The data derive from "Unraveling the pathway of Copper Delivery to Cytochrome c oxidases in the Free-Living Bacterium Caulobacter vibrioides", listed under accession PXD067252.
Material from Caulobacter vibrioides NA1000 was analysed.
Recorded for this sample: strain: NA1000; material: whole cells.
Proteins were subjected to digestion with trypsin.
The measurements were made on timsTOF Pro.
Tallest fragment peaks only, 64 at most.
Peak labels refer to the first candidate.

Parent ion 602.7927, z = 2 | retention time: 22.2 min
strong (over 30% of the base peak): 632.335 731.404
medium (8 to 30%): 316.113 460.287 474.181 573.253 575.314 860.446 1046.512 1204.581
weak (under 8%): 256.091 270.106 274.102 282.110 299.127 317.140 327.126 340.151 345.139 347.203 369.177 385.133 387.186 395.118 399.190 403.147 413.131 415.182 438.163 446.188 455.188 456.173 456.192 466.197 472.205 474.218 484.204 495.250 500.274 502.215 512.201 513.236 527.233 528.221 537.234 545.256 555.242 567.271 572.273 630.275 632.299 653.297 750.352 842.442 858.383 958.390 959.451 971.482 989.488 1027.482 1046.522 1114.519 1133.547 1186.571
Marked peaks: 347.203 (y3), 460.287 (y4), 575.314 (y5), 632.335 (y6), 731.404 (y7), 860.446 (y8), 989.488 (y9), 495.250 (y9^2), 1046.512 (y10), 1133.547 (y11), 567.271 (y11^2), 345.139 (b4), 474.181 (b5), 573.253 (b6), 630.275 (b7), 858.383 (b9), 842.442 (y8-H2O), 971.482 (y9-H2O), 327.126 (b4-H2O), 456.173 (b5-H2O), 555.242 (b6-H2O), 446.188 (a5), 545.256 (a6), 1204.581 (p), 256.091 (internal SGE-H2O), 274.102 (internal SGE), 316.113 (internal GEE), 387.186 (internal GDIT), 403.147 (internal SGEE), 415.182 (internal GEEV)
Hits:
1. ASGEEVGDITAR - almost certain
Chemical formula: C48H81N15O21
Calculated monoisotopic mass: 1203.5731 Da
Matched intensity: 77%
Bonds covered: 9 of 11
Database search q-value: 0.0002
Protein's organism: Caulobacter vibrioides
Precursor neutral mass: 1203.571 Da
Residues the ladder does not order: T10-R12